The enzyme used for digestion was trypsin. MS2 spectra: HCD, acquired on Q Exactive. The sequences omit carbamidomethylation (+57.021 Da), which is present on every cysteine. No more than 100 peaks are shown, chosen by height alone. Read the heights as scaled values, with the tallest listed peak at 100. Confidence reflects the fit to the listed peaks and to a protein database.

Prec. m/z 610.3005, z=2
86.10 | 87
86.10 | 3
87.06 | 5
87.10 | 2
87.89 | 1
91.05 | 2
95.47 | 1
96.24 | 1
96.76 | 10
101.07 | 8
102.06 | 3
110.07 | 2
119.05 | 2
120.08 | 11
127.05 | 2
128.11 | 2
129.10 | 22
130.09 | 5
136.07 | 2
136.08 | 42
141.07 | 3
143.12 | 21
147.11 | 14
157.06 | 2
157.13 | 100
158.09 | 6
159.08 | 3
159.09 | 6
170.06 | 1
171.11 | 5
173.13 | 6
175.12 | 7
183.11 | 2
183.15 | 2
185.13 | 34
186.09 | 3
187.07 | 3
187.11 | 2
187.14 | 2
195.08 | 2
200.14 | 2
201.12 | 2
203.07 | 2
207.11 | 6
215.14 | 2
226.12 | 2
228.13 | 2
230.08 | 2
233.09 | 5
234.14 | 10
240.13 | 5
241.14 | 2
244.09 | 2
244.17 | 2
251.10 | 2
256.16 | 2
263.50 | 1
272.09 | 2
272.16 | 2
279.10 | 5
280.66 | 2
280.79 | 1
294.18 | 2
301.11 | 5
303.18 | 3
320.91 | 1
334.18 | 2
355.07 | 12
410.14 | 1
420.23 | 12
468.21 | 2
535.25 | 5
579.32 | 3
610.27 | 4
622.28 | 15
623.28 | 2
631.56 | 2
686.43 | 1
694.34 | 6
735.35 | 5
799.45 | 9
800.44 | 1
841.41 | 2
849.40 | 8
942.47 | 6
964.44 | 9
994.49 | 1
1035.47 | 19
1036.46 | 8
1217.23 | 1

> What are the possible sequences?
1. AIADNISDWSK	near certain

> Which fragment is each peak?
m/z 157.13: a2
m/z 86.10: immonium L/I
m/z 185.13: b2
m/z 129.10: y1-H2O
m/z 1035.47: y9
m/z 622.28: y5
m/z 147.11: y1
m/z 420.23: y3
m/z 234.14: y2
m/z 964.44: y8
m/z 1036.46: y9 M+1
m/z 849.40: y7
m/z 159.09: immonium W
m/z 173.13: IS-CO internal
m/z 301.11: ADN internal
m/z 735.35: y6
m/z 535.25: y4
m/z 87.06: immonium N
m/z 130.09: y1-NH3
m/z 187.07: AD internal
m/z 159.08: AD-CO internal
m/z 203.07: SD internal
m/z 200.14: NI-CO internal
m/z 230.08: DN internal
m/z 468.21: b5-NH3
m/z 201.12: IS internal
m/z 256.16: b3
m/z 623.28: y5 M+1
m/z 183.11: IS-H2O internal
m/z 87.10: immonium L/I M+1
m/z 228.13: NI internal

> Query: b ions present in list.
b2 and b3.

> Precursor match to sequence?
Theoretical m/z 610.3013; mass error -1.3 ppm.

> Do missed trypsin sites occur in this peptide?
No, none.

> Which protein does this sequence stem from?
Triosephosphate isomerase (TRIADDRAFT_38509, B3SCI7, Trichoplax adhaerens), residues 149 to 159.